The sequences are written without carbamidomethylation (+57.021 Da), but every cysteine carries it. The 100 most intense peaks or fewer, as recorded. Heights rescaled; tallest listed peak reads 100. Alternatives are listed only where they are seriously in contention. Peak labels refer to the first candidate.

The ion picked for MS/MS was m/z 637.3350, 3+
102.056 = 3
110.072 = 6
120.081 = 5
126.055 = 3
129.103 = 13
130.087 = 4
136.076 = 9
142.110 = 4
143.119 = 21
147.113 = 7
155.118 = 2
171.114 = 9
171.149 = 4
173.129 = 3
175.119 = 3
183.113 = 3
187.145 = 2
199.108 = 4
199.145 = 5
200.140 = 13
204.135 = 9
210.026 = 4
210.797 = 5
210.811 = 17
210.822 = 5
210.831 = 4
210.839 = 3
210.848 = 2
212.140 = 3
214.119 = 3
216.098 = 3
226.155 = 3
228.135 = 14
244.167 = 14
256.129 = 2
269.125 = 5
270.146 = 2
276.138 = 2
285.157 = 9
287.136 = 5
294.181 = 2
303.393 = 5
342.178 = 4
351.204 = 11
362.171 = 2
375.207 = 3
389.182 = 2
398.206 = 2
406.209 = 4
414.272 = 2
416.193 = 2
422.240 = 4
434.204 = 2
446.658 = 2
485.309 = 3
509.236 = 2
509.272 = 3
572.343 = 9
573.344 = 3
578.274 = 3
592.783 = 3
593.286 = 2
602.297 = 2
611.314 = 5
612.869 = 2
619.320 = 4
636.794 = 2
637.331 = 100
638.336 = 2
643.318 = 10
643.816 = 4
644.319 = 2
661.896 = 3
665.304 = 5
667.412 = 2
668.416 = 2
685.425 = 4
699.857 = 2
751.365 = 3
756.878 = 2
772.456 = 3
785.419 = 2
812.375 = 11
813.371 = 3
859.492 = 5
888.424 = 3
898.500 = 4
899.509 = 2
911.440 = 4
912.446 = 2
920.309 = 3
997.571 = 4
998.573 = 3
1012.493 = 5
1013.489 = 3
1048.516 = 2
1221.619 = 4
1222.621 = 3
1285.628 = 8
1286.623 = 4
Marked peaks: 637.331 is precursor^3+; 143.119 is a2; 129.103 is y1-18; 643.318 is y11^2+; 171.114 is b2; 285.157 is b3; 1285.628 is y11; 147.113 is y1; 110.072 is Imm-H; 611.314 is y11-64^2+; 643.816 is y11^2+ 13C; 342.178 is int NLN; 130.087 is y1-17; 1286.623 is y11 13C; 1221.619 is y11-64; 1222.621 is y11-64 13C; 102.056 is Imm-E; 888.424 is y7; 751.365 is y6; 756.878 is y13^2+; 509.236 is y4; 644.319 is y11^2+ 13C2; 270.146 is int PTA; 398.206 is int PTAQ; 699.857 is y12^2+
Best candidate: AVNLNLPTAQHELNM[Oxidation]TK (firm, 99%)
Molecular formula: C81H136N24O27S | Theoretical neutral mass: 1908.9727 Da | Explained intensity: 42% | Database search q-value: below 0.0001 | Precursor neutral mass: 1908.983 Da

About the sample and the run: The sample was obtained from Drosophila melanogaster. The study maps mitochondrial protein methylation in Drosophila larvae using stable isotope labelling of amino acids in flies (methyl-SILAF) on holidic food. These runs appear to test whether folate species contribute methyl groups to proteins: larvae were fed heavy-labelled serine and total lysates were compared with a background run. Protease used: trypsin. Tandem mass spectra were obtained by HCD.